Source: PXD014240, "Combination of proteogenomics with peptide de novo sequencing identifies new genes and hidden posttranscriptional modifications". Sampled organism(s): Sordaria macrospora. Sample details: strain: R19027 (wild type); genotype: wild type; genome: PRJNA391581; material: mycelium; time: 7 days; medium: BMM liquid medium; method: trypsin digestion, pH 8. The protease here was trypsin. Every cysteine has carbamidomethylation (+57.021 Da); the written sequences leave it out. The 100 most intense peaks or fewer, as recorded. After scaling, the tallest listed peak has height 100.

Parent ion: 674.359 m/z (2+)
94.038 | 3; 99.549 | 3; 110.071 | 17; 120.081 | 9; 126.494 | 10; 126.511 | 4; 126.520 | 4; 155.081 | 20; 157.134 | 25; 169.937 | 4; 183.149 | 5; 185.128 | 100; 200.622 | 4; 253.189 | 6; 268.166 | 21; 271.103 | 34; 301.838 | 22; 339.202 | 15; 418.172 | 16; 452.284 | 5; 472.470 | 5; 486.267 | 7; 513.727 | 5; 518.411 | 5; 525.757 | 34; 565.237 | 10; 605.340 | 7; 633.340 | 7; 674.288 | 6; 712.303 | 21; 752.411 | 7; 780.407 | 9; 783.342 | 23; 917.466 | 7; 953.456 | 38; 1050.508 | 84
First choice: IALPGLAFFFHD
Probability: 99%
Matched intensity: 81%; Cleavages seen: 9 of 11; Source protein: Importin N-terminal domain-containing protein (SMACR_03526, A0A8S9A677); Species: Sordaria macrospora; Observed mass: 1346.703 Da; Order taken from the database: I1-A2, H11-D12
Fragment ions: immonium H = 110.071; immonium F = 120.081; internal-PG = 155.081; a_2 = 157.134; b_2 = 185.128; internal-LPG = 268.166; y_2 = 271.103; internal-ALPG = 339.202; y_3 = 418.172; b_5 = 452.284; internal-PGLAF = 486.267; y_9^2 = 525.757; y_4 = 565.237; internal-PGLAFF = 633.340; y_5 = 712.303; y_6 = 783.342; y_8 = 953.456; y_9 = 1050.508